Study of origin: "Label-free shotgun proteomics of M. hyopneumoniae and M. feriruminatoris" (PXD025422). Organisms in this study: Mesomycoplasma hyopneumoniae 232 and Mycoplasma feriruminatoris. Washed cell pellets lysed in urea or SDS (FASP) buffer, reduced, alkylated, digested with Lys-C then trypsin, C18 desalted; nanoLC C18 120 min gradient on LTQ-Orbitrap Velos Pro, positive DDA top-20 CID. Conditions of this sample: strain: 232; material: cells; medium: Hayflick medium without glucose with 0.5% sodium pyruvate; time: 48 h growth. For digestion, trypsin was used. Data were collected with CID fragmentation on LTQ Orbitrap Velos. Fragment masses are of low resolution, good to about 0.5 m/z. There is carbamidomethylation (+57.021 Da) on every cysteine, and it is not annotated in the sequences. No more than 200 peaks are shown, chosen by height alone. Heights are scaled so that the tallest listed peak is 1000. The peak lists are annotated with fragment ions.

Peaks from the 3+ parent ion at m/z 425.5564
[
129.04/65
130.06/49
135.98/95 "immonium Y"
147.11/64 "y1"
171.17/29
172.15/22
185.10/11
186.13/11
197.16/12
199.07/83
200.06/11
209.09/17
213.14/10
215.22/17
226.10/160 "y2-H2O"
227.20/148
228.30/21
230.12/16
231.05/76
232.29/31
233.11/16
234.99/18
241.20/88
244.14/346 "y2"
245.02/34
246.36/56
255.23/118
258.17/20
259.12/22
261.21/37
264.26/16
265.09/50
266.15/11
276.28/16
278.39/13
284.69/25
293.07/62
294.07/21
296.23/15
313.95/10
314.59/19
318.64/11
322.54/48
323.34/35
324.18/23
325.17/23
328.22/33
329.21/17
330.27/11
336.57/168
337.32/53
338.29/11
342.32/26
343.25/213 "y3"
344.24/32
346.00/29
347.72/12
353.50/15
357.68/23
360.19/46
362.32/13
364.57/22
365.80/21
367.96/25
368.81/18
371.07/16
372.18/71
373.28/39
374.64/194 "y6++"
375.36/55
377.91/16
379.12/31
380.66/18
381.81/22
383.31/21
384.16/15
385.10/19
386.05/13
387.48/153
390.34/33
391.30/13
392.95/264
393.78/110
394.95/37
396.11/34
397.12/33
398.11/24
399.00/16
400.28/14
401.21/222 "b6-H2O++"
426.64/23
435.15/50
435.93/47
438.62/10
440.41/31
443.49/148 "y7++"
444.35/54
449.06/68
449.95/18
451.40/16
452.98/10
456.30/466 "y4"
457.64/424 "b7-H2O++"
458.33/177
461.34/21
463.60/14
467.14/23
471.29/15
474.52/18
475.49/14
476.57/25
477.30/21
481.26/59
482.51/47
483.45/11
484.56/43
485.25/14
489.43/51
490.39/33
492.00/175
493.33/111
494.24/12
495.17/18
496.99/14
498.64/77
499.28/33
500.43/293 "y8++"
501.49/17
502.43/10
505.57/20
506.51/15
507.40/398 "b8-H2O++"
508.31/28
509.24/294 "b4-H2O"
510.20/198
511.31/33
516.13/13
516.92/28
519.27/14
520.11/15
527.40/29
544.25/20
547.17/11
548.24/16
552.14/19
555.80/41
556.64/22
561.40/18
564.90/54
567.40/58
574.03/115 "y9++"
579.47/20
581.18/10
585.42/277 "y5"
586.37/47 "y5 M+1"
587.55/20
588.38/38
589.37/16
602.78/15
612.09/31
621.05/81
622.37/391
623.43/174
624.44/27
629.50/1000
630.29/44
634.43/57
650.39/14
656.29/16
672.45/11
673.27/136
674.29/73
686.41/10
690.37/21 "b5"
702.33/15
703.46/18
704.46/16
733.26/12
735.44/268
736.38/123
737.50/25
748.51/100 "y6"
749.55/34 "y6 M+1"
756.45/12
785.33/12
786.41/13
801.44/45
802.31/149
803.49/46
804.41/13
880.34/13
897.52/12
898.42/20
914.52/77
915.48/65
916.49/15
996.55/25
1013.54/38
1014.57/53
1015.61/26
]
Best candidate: QFNHYEIVPK
Estimated confidence: near certain
Modified residues: none
Monoisotopic mass: 1273.6455 Da
Bond coverage: 9 of 9
Protein match: Elongation factor G (fusA, Q601W8)
Location: 669-678
Species: Mesomycoplasma hyopneumoniae
Measured neutral mass: 1273.647 Da